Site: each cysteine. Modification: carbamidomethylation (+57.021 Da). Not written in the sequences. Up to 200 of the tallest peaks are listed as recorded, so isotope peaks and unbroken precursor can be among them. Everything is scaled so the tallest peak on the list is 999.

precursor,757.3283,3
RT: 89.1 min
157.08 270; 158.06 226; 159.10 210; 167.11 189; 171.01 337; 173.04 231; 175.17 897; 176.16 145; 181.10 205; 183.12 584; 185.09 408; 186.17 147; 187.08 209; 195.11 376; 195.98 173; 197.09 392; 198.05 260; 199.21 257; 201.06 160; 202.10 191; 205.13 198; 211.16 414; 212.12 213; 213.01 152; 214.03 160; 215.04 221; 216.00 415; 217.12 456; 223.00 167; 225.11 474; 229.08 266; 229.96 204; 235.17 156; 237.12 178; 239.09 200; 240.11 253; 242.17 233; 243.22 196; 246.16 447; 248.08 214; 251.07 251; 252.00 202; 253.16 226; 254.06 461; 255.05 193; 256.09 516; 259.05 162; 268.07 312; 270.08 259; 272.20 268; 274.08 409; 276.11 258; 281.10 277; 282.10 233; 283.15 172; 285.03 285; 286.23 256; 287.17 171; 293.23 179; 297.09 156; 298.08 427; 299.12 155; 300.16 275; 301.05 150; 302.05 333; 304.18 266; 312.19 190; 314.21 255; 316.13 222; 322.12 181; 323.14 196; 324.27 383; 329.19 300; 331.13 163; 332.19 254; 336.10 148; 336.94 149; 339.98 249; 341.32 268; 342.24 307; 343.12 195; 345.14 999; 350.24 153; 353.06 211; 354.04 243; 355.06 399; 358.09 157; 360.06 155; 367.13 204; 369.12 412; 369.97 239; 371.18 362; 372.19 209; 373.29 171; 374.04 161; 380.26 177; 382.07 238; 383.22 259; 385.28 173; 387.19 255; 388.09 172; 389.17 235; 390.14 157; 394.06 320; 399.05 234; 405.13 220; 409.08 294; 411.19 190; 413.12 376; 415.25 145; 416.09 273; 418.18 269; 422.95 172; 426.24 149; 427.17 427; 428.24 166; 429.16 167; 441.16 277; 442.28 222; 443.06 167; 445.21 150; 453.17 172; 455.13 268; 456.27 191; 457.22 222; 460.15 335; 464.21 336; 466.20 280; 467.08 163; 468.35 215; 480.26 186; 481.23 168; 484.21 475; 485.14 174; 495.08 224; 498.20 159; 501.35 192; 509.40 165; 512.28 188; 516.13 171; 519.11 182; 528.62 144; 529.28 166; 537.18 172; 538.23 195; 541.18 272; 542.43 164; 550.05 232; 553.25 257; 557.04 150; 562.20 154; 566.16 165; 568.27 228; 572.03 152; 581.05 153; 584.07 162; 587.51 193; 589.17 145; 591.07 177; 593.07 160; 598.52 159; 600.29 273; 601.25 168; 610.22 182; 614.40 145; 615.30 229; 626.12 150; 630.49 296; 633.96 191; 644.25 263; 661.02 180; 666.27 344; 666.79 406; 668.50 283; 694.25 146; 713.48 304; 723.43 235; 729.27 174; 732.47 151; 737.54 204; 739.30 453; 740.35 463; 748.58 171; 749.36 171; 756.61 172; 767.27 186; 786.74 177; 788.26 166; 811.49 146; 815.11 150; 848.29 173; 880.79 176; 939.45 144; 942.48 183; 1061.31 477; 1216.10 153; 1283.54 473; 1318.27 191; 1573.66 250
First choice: EM(+15.99)GYTEPDPRDDLSGMDVAR [leaning]; EMGYTEPDPRDDLSGM(+15.99)DVAR [doubtful]
Source protein: Bifunctional aspartokinase/homoserine dehydrogenase 1 (thrA, P00561); Residues: 662-681; Measured neutral mass: 2268.963 Da
Labelled peaks for the first candidate: y1 175.17, y2 246.16, y3 345.14, y4 460.15, y8 848.29, y12(2+) 666.79, b8 939.45

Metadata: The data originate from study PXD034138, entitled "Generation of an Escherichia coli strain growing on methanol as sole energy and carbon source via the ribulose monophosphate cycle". The sample was sourced from Escherichia coli. The sample: material: cells. Proteolysis was carried out with trypsin. Mass spectrometer used: Orbitrap Fusion Lumos. Fragment tolerance: 0.5 m/z.